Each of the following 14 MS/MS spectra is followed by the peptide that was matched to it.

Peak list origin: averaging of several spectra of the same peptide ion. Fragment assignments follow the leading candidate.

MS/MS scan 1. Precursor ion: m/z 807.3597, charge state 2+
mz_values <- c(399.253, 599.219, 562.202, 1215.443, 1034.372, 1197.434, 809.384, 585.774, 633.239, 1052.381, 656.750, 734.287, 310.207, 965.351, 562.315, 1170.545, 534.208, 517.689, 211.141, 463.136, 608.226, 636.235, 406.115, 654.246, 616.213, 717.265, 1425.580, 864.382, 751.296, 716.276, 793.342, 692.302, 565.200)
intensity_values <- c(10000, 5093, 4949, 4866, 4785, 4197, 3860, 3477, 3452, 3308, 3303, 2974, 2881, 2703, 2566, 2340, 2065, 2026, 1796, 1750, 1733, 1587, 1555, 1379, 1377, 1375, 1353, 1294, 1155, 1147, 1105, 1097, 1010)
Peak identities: {"211.141": "int. PI", "310.207": "int. PIV", "399.253": "y(4)", "406.115": "b(3)", "463.136": "b(4)", "534.208": "a(5)", "562.202": "b(5)", "562.315": "y(5)", "616.213": "b(6)-NH3", "633.239": "b(6)", "716.276": "b(7)-H2O", "717.265": "b(7)-NH3", "734.287": "b(7)", "965.351": "b(9)", "1034.372": "b(10)-H2O", "1052.381": "b(10)", "1197.434": "b(11)-H2O", "1215.443": "b(11)", "1425.580": "b(13)"}
Putative peptide: NMC(cam)GVATC(cam)ASYPIVA
ID confidence: confident
Backbone bonds with an ion: 9 of 14 | Protein match: Cysteine proteinase 2 (CCP2, Q10717) | Taxon: Zea mays

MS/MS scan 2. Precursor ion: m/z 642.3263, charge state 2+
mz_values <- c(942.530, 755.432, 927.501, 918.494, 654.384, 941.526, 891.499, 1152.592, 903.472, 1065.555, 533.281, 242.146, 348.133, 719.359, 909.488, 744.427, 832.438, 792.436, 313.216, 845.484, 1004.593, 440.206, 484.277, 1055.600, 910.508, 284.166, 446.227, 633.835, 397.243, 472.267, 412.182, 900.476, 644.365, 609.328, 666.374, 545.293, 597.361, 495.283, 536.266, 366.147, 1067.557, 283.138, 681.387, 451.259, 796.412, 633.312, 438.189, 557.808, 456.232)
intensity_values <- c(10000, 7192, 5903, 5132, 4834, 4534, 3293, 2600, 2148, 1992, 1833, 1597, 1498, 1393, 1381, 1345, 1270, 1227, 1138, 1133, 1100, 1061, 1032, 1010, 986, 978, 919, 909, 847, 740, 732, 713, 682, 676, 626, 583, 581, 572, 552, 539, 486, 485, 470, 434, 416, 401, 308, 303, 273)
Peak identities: {"284.166": "y(2)", "348.133": "b(3)-H2O", "366.147": "b(3)", "397.243": "y(3)", "412.182": "int. FYT", "451.259": "int. ISIH", "484.277": "y(4)", "533.281": "y(9) 2+", "597.361": "y(5)", "633.312": "parent-H2O 2+", "654.384": "y(6)", "755.432": "y(7)", "900.476": "y(8)-H2O", "918.494": "y(8)", "1065.555": "y(9)", "1152.592": "y(10)"}
Putative peptide: MSFYTGISIHK
ID confidence: confident
Backbone bonds with an ion: 9 of 10

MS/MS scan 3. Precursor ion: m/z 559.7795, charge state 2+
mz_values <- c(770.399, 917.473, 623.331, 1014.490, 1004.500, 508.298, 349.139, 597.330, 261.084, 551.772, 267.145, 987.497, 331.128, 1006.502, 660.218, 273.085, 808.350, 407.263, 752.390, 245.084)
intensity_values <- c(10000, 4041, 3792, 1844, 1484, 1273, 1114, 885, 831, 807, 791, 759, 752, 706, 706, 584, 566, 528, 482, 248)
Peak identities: {"331.128": "b(3)-H2O", "349.139": "b(3)", "407.263": "y(3)", "508.298": "y(4)", "623.331": "y(5)", "752.390": "y(6)-H2O", "770.399": "y(6)", "808.350": "b(7)-NH3", "917.473": "y(7)", "987.497": "y(8)-NH3", "1004.500": "y(8)"}
Putative peptide: NSFFDTLFK
ID confidence: confident
Backbone bonds with an ion: 6 of 8

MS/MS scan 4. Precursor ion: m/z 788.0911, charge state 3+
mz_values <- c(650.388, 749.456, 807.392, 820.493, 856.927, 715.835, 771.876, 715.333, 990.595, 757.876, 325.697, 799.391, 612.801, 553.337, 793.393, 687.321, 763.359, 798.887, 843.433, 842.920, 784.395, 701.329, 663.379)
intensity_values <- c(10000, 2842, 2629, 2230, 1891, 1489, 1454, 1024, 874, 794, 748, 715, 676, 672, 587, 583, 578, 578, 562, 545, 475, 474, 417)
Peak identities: {"325.697": "y(6) 2+", "553.337": "y(5)", "650.388": "y(6)", "663.379": "b(6)", "715.333": "b(13) 2+", "715.835": "b(13) 2+ M+1", "749.456": "y(7)", "763.359": "b(14)-NH3 2+", "771.876": "b(14) 2+", "798.887": "b(15)-NH3 2+", "799.391": "b(15)-NH3 2+ M+1", "807.392": "b(15) 2+", "820.493": "y(8)", "856.927": "b(16) 2+", "990.595": "y(10)"}
Putative peptide: LVHLAEEFSQSMGLAVPPAIPR
ID confidence: fairly confident
Backbone bonds with an ion: 7 of 21

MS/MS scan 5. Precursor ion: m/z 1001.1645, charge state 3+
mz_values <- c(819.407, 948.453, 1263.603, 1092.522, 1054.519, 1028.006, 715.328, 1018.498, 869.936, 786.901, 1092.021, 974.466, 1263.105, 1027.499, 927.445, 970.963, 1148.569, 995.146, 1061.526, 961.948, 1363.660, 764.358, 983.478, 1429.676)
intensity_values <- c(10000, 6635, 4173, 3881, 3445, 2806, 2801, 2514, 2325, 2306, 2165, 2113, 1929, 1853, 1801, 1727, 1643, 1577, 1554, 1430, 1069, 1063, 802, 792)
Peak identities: {"715.328": "b(13) 2+", "786.901": "y(15) 2+", "819.407": "y(8)", "869.936": "b(16) 2+", "927.445": "b(17) 2+", "948.453": "y(9)", "961.948": "b(18)-H2O 2+", "970.963": "b(18) 2+", "974.466": "y(18) 2+", "983.478": "b(9)", "995.146": "parent-H2O 3+", "1018.498": "b(19)-H2O 2+", "1027.499": "b(19) 2+", "1028.006": "b(19) 2+ M+1", "1054.519": "b(10)", "1061.526": "y(10)", "1092.021": "b(20) 2+", "1092.522": "b(20) 2+ M+1", "1148.569": "y(11)", "1263.603": "y(12)", "1429.676": "b(13)"}
Putative peptide: LLHQEFASGAPYDPLVDSIEPSSSSINK
ID confidence: fairly confident
Backbone bonds with an ion: 8 of 27

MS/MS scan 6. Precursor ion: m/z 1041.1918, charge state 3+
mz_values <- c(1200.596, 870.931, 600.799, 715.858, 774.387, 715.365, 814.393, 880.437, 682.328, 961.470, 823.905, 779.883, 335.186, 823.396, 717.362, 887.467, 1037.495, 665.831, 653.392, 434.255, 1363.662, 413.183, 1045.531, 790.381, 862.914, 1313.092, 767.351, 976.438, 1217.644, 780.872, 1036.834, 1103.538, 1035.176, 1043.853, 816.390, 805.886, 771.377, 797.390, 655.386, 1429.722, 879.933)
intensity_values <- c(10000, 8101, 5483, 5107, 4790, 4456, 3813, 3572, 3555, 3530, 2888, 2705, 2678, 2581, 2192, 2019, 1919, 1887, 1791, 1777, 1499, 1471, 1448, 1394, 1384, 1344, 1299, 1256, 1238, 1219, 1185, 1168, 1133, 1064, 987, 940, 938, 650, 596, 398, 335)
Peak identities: {"335.186": "y(3)", "434.255": "y(4)", "600.799": "y(12) 2+", "653.392": "b(6)", "682.328": "y(13) 2+", "717.362": "y(7)", "774.387": "y(8)", "887.467": "b(8)", "1035.176": "parent-H2O 3+", "1103.538": "b(10)", "1200.596": "y(12)", "1363.662": "y(13)", "1429.722": "b(13)"}
Putative peptide: LLGQQISM(ox)ESINVESLYPSELGPDAVSTK
ID confidence: fairly confident
Backbone bonds with an ion: 10 of 28

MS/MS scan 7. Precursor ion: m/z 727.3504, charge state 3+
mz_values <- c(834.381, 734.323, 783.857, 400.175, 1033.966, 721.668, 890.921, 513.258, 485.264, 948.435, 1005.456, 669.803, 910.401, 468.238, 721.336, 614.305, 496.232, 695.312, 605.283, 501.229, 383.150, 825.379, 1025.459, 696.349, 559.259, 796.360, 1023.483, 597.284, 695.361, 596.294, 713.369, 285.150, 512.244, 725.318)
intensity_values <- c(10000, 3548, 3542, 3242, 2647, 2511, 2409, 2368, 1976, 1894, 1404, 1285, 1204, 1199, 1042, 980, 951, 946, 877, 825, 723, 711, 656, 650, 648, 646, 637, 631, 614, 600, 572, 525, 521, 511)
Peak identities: {"285.150": "b(3)", "383.150": "b(4)-NH3", "400.175": "b(4)", "485.264": "a(5)", "496.232": "b(5)-NH3", "501.229": "y(4)", "512.244": "y(9) 2+", "513.258": "b(5)", "596.294": "b(6)-H2O", "597.284": "b(6)-NH3", "605.283": "y(10) 2+", "614.305": "b(6)", "669.803": "y(11) 2+", "695.312": "y(6)", "695.361": "b(7)-H2O", "696.349": "b(7)-NH3", "713.369": "b(7)", "721.336": "parent-H2O 3+", "721.668": "parent-NH3 3+", "725.318": "y(12)-H2O 2+", "734.323": "y(12) 2+", "783.857": "y(13) 2+", "796.360": "y(7)", "834.381": "y(14) 2+", "890.921": "y(15) 2+", "910.401": "y(8)", "948.435": "y(16) 2+", "1005.456": "y(17) 2+", "1023.483": "y(9)", "1025.459": "y(18)-NH3 2+", "1033.966": "y(18) 2+"}
Putative peptide: LGNDITVEEWLNTHGPNDR
ID confidence: confident
Backbone bonds with an ion: 14 of 18

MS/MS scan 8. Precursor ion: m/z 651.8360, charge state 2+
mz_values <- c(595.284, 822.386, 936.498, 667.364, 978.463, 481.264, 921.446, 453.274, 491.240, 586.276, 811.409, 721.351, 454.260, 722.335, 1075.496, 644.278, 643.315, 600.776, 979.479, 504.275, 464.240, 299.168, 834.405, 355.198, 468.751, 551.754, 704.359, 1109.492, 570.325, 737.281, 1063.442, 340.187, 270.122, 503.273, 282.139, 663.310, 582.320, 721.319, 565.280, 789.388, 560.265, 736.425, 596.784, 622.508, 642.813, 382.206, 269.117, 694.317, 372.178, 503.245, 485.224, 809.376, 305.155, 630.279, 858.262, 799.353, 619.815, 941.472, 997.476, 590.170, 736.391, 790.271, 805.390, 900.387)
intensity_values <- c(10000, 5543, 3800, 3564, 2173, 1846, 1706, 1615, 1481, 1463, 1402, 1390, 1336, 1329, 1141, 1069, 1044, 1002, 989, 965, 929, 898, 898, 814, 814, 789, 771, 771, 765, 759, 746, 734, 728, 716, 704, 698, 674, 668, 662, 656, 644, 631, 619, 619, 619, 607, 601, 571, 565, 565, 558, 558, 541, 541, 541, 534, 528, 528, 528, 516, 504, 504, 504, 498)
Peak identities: {"269.117": "int. PNG", "372.178": "int. NGVT", "382.206": "b(4)", "453.274": "a(5)", "464.240": "b(5)-NH3", "481.264": "b(5)", "565.280": "b(6)-NH3", "582.320": "b(6)", "586.276": "y(11)-H2O 2+", "595.284": "y(11) 2+", "642.813": "parent-H2O 2+", "643.315": "parent-NH3 2+", "721.351": "y(6)", "822.386": "y(7)", "921.446": "y(8)", "978.463": "y(9)", "979.479": "y(9) M+1", "1075.496": "y(10)-NH3"}
Putative peptide: LPNGVTTSEQTR
ID confidence: fairly confident
Backbone bonds with an ion: 5 of 11 | Protein match: Ferredoxin--nitrite reductase, chloroplastic (NIR, P17847) | Taxon: Zea mays

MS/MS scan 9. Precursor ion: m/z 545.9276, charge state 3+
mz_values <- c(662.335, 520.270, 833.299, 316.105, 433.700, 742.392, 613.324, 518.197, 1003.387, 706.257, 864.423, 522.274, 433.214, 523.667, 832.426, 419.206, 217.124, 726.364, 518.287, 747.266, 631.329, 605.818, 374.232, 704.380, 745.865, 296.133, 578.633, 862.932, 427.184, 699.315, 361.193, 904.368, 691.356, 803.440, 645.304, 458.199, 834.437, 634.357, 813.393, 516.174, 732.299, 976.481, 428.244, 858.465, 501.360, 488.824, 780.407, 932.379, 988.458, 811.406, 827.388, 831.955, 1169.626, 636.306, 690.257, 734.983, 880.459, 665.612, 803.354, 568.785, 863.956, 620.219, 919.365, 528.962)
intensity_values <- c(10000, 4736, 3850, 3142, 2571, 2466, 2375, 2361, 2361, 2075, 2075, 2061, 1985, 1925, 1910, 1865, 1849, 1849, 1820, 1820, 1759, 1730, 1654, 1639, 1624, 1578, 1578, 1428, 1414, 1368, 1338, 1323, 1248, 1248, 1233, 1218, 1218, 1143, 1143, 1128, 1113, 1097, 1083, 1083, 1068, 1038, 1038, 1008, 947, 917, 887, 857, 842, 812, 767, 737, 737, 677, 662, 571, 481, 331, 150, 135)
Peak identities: {"419.206": "y(4)", "520.270": "y(5)", "704.380": "y(7)", "803.440": "y(8)", "833.299": "b(7)", "904.368": "a(8)", "932.379": "b(8)", "1003.387": "b(9)"}
Putative peptide: MDEWGVDVALTGSQK
ID confidence: fairly confident
Backbone bonds with an ion: 5 of 14 | Protein match: Serine--glyoxylate aminotransferase (Fragments) (P84187) | Taxon: Zea mays

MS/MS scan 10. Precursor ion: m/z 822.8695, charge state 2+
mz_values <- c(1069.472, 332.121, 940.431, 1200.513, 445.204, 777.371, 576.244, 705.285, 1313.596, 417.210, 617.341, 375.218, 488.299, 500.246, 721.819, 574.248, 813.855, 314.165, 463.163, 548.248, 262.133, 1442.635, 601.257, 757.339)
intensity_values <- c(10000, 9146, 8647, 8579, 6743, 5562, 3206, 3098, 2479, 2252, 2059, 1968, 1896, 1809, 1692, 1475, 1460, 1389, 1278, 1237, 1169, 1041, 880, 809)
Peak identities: {"262.133": "y(2)", "314.165": "int. AEL", "332.121": "b(3)", "375.218": "y(3)", "417.210": "a(4)", "445.204": "b(4)", "488.299": "y(4)", "548.248": "a(5)", "576.244": "b(5)", "617.341": "y(5)", "705.285": "b(6)", "721.819": "y(11) 2+", "757.339": "y(12) 2+", "777.371": "y(6)", "813.855": "parent-H2O 2+", "940.431": "y(7)", "1069.472": "y(8)", "1200.513": "y(9)", "1313.596": "y(10)", "1442.635": "y(11)"}
Putative peptide: MAELMEYC(cam)ELLDK
ID confidence: confident
Backbone bonds with an ion: 11 of 12

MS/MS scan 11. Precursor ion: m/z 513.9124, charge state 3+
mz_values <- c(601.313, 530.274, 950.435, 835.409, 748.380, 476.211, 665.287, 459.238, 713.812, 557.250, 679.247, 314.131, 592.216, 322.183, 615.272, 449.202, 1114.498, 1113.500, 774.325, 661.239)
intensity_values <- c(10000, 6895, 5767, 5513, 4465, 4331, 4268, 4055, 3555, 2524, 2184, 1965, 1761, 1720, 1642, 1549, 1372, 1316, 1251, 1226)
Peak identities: {"314.131": "int. PTD", "322.183": "y(2)", "459.238": "y(3)", "476.211": "y(12) 3+", "530.274": "y(4)", "557.250": "y(9) 2+", "592.216": "int. PTDYD", "601.313": "y(5)", "665.287": "y(11) 2+", "679.247": "int. PTDYDS", "713.812": "y(12) 2+", "748.380": "y(6)", "774.325": "b(7)-H2O", "835.409": "y(7)", "950.435": "y(8)", "1113.500": "y(9)", "1114.498": "y(9) M+1"}
Putative peptide: LPTDYDSFAAHFR
ID confidence: confident
Backbone bonds with an ion: 10 of 12

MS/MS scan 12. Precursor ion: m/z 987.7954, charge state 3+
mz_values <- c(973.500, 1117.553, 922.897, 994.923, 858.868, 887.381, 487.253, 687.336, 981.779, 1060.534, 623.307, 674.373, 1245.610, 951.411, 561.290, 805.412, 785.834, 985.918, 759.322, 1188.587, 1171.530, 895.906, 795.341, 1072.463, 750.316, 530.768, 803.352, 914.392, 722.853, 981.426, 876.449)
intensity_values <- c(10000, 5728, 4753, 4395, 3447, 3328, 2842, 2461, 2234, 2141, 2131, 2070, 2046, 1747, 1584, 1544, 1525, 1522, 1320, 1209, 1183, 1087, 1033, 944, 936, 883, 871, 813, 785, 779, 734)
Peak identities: {"487.253": "y(9) 2+", "530.768": "y(10) 2+", "561.290": "y(5)", "623.307": "y(13) 2+", "674.373": "y(6)", "687.336": "y(14) 2+", "722.853": "y(15) 2+", "750.316": "b(14)-H2O 2+", "759.322": "b(14) 2+", "785.834": "b(15)-H2O 2+", "805.412": "y(7)", "858.868": "b(16) 2+", "876.449": "y(8)", "887.381": "b(17) 2+", "895.906": "y(19) 2+", "914.392": "b(18)-NH3 2+", "922.897": "b(18) 2+", "951.411": "b(19) 2+", "973.500": "y(9)", "981.779": "parent-H2O 3+", "985.918": "b(20)-H2O 2+", "994.923": "b(20) 2+", "1060.534": "y(10)", "1072.463": "b(9)", "1117.553": "y(11)", "1171.530": "b(10)", "1188.587": "y(12)", "1245.610": "y(13)"}
Putative peptide: MVALFDHEEVGSDSAQGAGSPAMLDALSR
ID confidence: fairly confident
Backbone bonds with an ion: 13 of 28

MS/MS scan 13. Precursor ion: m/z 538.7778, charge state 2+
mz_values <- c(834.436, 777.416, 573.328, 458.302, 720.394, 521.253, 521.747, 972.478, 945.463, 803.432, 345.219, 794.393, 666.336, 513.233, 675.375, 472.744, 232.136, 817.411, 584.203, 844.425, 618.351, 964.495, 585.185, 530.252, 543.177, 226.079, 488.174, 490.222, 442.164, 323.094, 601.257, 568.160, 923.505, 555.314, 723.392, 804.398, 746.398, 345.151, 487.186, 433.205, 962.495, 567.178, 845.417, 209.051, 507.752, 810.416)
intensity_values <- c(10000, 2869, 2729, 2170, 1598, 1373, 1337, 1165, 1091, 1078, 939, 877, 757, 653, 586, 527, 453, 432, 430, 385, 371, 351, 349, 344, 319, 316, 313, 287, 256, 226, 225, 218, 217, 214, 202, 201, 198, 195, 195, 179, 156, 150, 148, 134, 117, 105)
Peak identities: {"226.079": "b(2)-NH3", "232.136": "y(2)", "345.219": "y(3)", "433.205": "int. GFDL", "458.302": "y(4)", "472.744": "y(9)-H2O 2+", "487.186": "b(5)-NH3", "555.314": "y(5)-H2O", "573.328": "y(5)", "720.394": "y(6)", "777.416": "y(7)", "817.411": "y(8)-NH3", "834.436": "y(8)", "945.463": "y(9)-NH3", "962.495": "y(9)"}
Putative peptide: NQGGFDLLGR
ID confidence: confident
Backbone bonds with an ion: 8 of 9

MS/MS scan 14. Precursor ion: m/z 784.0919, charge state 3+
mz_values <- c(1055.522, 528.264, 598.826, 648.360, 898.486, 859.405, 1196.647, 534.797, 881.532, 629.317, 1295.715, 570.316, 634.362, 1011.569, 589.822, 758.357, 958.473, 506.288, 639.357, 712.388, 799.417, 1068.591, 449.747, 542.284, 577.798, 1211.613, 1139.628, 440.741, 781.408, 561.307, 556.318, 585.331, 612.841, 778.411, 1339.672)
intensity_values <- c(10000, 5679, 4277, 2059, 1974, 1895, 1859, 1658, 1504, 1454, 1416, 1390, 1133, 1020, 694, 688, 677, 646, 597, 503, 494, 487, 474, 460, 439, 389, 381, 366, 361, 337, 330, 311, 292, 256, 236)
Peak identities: {"440.741": "b(8)-H2O 2+", "449.747": "b(8) 2+", "506.288": "b(9) 2+", "528.264": "int. REEL", "534.797": "b(10) 2+", "561.307": "b(11)-H2O 2+", "570.316": "b(11) 2+", "577.798": "y(10) 2+", "589.822": "b(12)-H2O 2+", "598.826": "b(12) 2+", "629.317": "y(5)", "639.357": "b(13)-H2O 2+", "648.360": "b(13) 2+", "712.388": "b(6)", "758.357": "y(6)", "778.411": "parent-NH3 3+", "781.408": "b(7)-H2O", "799.417": "b(7)", "859.405": "y(7)", "898.486": "b(8)", "958.473": "y(8)", "1011.569": "b(9)", "1055.522": "y(9)", "1068.591": "b(10)", "1139.628": "b(11)", "1196.647": "b(12)", "1211.613": "y(11)", "1295.715": "b(13)", "1339.672": "y(13)"}
Putative peptide: LREELASVLGAGVPVTEPDLER
ID confidence: confident
Backbone bonds with an ion: 12 of 21

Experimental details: The sample comes from Zea mays. MS/MS fragmentation: CID.